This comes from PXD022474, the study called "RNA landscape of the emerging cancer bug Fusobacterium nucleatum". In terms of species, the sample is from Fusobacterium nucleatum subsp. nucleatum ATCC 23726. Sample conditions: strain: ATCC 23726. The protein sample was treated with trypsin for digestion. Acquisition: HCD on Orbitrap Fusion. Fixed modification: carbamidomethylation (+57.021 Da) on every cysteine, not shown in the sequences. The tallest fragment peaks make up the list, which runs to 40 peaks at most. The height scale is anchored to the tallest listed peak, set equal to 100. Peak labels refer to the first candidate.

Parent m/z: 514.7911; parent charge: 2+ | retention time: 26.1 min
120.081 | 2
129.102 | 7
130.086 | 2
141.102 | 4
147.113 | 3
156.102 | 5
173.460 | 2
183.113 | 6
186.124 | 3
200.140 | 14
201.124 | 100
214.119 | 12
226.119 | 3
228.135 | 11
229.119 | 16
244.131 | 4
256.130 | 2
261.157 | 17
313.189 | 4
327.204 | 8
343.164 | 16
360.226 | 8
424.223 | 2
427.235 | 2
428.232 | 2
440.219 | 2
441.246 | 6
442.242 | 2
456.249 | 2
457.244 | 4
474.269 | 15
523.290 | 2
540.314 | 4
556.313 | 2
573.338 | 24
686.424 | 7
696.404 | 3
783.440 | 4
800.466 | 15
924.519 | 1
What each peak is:
129.102,y1-H2O
130.086,y1-NH3
147.113,y1
186.124,int. VN-CO
200.140,int. IN-CO
201.124,a2
214.119,int. VN
228.135,int. IN
229.119,b2
244.131,y2-NH3
261.157,y2
313.189,int. VNV
327.204,int. NIV
343.164,b3
360.226,y3
427.235,int. VNVN
441.246,int. NIVN
456.249,b4
457.244,y4-NH3
474.269,y4
556.313,y5-NH3
573.338,y5
686.424,y6
783.440,y7-NH3
800.466,y7
Peptide: DINIVNVNK (0.99)
Mods: none
Elemental formula: C44H77N13O15
Calculated monoisotopic mass: 1027.5662 Da
Backbone bonds with an ion: 7 of 8
Precursor neutral mass: 1027.568 Da
Order taken from the database: D1-I2